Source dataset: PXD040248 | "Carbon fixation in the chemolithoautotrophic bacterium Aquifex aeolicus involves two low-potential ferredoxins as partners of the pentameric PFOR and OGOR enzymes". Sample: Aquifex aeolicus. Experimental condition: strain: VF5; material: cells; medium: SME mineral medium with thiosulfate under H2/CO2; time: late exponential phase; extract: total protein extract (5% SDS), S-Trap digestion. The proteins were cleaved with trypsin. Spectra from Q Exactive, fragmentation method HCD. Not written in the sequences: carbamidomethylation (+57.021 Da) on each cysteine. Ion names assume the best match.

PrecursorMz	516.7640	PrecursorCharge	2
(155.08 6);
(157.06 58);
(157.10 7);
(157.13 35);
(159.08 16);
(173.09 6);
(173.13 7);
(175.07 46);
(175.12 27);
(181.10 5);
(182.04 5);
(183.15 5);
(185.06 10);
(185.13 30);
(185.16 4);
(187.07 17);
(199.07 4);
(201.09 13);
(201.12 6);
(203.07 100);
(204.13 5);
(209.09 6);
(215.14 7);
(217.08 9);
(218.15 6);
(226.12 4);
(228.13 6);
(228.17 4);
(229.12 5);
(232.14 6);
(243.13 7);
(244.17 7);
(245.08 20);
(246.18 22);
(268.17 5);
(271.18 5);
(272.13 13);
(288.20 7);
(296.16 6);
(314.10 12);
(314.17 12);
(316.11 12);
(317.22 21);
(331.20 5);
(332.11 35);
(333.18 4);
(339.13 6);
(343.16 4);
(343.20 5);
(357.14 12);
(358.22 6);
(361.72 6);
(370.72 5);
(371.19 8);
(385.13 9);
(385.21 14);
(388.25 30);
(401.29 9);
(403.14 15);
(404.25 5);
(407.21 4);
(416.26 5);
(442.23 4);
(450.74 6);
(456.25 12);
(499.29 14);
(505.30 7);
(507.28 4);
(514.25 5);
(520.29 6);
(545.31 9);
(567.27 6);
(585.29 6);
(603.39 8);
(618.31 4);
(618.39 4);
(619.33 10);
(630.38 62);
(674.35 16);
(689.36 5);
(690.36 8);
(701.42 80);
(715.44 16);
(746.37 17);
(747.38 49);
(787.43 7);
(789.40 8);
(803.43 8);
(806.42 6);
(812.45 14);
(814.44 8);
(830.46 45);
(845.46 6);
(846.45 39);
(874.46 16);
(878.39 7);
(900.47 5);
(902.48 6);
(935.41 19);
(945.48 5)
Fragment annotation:
| m/z | ion |
|---|---|
| 246.18 | y2 +VK |
| 317.22 | y3 +A |
| 388.25 | y4 +A |
| 630.38 | y6 +IE |
| 701.42 | y7 +A |
| 830.46 | y8 +E |
| 945.48 | y9 +D |
| 203.07 | b2 +SD |
| 332.11 | b3 +E |
| 403.14 | b4 +A |
| 228.17 | y2-H2O |
| 499.29 | y5-H2O |
| 812.45 | y8-H2O |
| 185.06 | b2-H2O |
| 314.10 | b3-H2O |
| 385.13 | b4-H2O |
| 175.07 | a2 |
| 272.13 | EAA internal |
| 296.16 | EAI-H2O internal |
| 314.17 | EAI internal |
| 316.11 | DEA internal |
| 371.19 | EAAV internal |
| 385.21 | AIEA internal |
Match: SDEAIEAAVK
Estimated probability: 99%
PTMs: none; Formula: C43H73N11O18; Calculated monoisotopic mass: 1031.5135 Da; Precursor error: -0.1 ppm; Intensity explained: 43%; Bond coverage: 7 of 9; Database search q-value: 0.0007; Source protein: Chaperone protein ClpB (clpB, O67588); Taxon: Aquifex aeolicus; Observed mass: 1031.513 Da; Specificity: one end was not made by the enzyme; Order not shown by the fragments: I5-E6, V9-K10